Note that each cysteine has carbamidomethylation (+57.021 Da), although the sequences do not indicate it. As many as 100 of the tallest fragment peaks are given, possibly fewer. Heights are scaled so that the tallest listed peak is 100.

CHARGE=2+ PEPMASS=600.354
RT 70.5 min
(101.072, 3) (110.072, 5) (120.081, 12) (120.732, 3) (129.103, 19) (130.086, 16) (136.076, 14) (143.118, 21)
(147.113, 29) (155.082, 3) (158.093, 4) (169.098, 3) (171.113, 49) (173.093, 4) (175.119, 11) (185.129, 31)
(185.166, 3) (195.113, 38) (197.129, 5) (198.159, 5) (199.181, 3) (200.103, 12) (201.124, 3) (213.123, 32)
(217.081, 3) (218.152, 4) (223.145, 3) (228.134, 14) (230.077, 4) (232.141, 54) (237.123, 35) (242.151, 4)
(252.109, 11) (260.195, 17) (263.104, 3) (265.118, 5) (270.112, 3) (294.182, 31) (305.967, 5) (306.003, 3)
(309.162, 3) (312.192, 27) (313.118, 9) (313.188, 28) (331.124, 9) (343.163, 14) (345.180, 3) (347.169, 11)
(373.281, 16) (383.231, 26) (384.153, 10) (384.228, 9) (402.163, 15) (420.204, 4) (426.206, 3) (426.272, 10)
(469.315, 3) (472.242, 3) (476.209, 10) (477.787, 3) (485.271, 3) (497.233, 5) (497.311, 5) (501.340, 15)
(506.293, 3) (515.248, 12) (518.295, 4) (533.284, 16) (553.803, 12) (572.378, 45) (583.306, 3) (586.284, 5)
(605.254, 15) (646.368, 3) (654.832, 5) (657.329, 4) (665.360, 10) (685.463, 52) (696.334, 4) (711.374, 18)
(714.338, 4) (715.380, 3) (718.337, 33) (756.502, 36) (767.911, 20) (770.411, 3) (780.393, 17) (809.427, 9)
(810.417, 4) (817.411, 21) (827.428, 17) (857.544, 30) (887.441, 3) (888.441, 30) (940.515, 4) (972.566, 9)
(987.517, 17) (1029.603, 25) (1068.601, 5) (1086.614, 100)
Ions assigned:
Q immonium: 101.072
y1-18: 129.103
y1-17: 130.086
a2: 143.118
y1: 147.113
int(TA-18): 155.082
b2: 171.113
int(TA): 173.093
int(AL): 185.129
int(AQ): 200.103
int(DT): 217.081
b3: 228.134
int(GGD): 230.077
int(QI): 242.151
y2: 260.195
int(LAQ): 313.188
int(GGDT): 331.124
b4: 343.163
y3: 373.281
int(ALAQ): 384.228
int(LAQI): 426.272
y9-18^2: 477.787
b6-18: 497.233
y4: 501.340
y10-18^2: 506.293
b6: 515.248
y5: 572.378
y6: 685.463
y7: 756.502
b9-18: 809.427
b9: 827.428
y8: 857.544
b10: 940.515
y9: 972.566
y10: 1029.603
y11-18: 1068.601
y11: 1086.614
Assignment: IGGDTALAQIIK
Confidence: firm, 99%
Close rivals: nothing close
Elemental formula: C53H94N14O17
Calculated mass: 1198.6921 Da
Share of listed intensity explained: 50%
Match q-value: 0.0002
Neutral mass: 1198.693 Da

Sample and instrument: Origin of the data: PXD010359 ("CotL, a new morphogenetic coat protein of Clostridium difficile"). Species: Clostridioides difficile 630. Conditions of this sample: strain: 630; material: spores; extract: total spore proteins, urea 8 M. Digestion protease: trypsin. Instrument and fragmentation method: Q Exactive HF, HCD.